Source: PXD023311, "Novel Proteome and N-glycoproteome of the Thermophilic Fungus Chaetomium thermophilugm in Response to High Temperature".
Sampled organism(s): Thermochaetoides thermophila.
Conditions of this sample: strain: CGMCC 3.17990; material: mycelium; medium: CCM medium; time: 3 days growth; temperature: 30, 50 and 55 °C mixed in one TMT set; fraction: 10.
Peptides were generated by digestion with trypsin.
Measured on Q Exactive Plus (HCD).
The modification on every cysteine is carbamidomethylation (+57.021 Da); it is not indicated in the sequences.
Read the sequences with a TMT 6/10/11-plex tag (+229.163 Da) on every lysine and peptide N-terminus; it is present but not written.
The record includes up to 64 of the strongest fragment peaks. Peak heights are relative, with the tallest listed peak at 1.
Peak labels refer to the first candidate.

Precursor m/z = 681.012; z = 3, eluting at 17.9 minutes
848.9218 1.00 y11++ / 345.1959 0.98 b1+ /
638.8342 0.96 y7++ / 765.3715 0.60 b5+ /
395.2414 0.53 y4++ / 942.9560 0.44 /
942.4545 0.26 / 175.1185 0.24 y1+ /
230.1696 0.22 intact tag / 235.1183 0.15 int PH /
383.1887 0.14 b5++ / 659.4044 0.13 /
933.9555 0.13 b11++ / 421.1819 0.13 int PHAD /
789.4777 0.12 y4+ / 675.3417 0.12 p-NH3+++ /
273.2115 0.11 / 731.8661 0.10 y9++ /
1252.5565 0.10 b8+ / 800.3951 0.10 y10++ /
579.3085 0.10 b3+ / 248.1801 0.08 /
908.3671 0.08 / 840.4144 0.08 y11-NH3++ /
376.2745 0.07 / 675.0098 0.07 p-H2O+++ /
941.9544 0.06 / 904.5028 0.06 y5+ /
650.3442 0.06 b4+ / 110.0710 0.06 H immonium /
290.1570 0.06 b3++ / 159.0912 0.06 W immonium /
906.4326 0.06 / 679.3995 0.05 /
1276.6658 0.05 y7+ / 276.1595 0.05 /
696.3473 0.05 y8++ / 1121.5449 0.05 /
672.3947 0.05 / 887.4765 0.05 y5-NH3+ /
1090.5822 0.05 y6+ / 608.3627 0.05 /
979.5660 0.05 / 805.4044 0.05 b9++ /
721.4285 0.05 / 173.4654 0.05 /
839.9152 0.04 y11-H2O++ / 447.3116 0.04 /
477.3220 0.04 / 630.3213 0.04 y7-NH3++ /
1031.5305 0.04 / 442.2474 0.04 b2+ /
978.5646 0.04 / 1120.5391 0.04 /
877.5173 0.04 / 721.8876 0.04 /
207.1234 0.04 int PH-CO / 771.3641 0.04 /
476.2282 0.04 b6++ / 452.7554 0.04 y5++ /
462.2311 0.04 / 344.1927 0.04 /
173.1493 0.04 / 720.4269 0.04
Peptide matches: {"DPHADWWDKQER": 0.99}
Chemical formula: C86[13C]8H135N23[15N]2O26 | Monoisotopic mass: 2040.0219 Da | Explained intensity: 76% | Bond coverage: 10 of 11 | Protein's organism: Chaetomium thermophilum